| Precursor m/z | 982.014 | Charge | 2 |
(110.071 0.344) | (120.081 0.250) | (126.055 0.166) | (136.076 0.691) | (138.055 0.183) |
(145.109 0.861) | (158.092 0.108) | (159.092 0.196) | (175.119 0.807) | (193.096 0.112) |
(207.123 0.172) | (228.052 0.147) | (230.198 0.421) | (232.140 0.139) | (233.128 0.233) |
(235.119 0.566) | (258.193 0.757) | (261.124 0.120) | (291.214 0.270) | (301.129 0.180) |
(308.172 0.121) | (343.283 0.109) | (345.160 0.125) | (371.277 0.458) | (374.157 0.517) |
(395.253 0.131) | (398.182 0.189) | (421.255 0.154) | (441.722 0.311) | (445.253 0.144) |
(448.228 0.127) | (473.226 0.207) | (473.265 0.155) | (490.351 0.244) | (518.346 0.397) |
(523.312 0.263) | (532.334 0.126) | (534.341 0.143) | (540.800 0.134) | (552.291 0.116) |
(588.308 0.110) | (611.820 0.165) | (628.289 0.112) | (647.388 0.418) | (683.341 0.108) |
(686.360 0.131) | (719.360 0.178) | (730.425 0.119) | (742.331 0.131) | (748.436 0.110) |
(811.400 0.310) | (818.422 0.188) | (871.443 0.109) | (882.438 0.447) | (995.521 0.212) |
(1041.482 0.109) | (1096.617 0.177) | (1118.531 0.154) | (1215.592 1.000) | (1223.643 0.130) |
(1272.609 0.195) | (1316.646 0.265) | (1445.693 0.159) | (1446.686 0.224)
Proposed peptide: [+144.1021]-LLFETPHYVMNVAER (prob. 99%)
PTMs: an iTRAQ 4-plex tag on the N-terminus | Formula: C87[13C]3H139N22[15N]O24S | Calculated monoisotopic mass: 1962.0155 Da | Share of listed intensity explained: 60% | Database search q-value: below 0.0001 | Protein match: Dynein axonemal heavy chain 2 (Dnah2, P0C6F1) | Observed mass: 1962.013 Da
Ions assigned: [(110.071, "H immonium"), (120.081, "F immonium"), (136.076, "Y immonium"), (145.109, "whole tag"), (158.092, "y1-NH3+"), (175.119, "y1+"), (207.123, "internal PH-CO"), (230.198, "a1+"), (235.119, "internal PH"), (258.193, "b1+"), (301.129, "internal HY"), (343.283, "a2+"), (345.160, "internal VMN"), (371.277, "b2+"), (398.182, "internal PHY"), (490.351, "a3+"), (518.346, "b3+"), (588.308, "y5+"), (628.289, "internal PHYVM"), (647.388, "b4+"), (730.425, "b5-H2O+"), (742.331, "internal PHYVMN"), (748.436, "b5+"), (818.422, "y7+"), (1118.531, "y9+"), (1215.592, "y10+"), (1316.646, "y11+"), (1445.693, "y12+"), (1446.686, "y12+ M+1")]

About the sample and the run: The sample originates from Mus musculus. Sample details: material: sperm; itraq mix: Cmtm4 knockout and wild type. Enzymatic digestion was performed using trypsin. Measured on Q Exactive.